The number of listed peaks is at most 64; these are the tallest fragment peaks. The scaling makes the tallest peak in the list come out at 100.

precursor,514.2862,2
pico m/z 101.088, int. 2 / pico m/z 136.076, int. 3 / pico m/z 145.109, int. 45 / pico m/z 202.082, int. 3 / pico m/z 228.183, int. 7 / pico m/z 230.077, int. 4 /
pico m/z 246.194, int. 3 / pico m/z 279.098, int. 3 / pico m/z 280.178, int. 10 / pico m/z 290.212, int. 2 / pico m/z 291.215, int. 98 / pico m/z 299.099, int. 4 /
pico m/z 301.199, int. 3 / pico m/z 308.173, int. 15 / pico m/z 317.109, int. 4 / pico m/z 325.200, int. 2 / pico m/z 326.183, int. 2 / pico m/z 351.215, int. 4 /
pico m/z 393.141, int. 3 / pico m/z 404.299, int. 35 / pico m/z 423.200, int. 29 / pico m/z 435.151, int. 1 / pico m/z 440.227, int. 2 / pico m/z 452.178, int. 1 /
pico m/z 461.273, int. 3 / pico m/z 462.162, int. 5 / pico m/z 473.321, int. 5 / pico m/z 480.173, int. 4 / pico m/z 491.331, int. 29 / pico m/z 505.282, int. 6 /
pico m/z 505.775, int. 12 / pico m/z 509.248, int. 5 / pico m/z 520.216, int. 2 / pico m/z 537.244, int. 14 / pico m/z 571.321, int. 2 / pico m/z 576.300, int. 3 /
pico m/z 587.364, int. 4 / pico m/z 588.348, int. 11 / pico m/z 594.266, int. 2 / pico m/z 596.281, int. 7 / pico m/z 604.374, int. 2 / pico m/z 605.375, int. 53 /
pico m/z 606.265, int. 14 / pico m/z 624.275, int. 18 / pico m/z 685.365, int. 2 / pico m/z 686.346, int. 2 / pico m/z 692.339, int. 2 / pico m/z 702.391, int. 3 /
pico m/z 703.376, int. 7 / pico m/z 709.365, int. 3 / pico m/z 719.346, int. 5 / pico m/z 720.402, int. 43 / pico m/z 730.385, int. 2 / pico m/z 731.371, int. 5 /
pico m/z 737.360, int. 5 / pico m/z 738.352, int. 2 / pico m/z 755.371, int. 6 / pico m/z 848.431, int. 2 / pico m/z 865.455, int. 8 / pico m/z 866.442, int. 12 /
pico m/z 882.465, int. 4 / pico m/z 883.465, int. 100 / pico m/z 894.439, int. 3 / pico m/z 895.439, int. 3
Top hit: (ac)-SVHGNSLK(itraq4)
Estimated confidence: fair, 80%
Close rivals: (ac)-SVGHNSLK(itraq4) - speculative, 10%
Precursor neutral mass: 1026.558 Da
Interpreted peaks (top candidate): 291.215: y1 | 404.299: y2 | 491.331: y3 | 605.375: y4 | 423.200: b4 | 537.244: b5 | 624.275: b6 | 737.360: b7 | 473.321: y3-H2O | 587.364: y4-H2O | 588.348: y4-NH3 | 520.216: b5-NH3 | 606.265: b6-H2O | 719.346: b7-H2O | 509.248: a5 | 596.281: a6 | 709.365: a7 | 505.282: parent-H2O++ | 505.775: parent-NH3++ | 202.082: internal NS | 145.109: cleaved tag

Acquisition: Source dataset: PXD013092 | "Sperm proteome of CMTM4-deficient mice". Material from Mus musculus was analysed. Sample conditions: material: sperm; itraq mix: Cmtm4 knockout and wild type. The sample was digested using trypsin. Instrument | Q Exactive.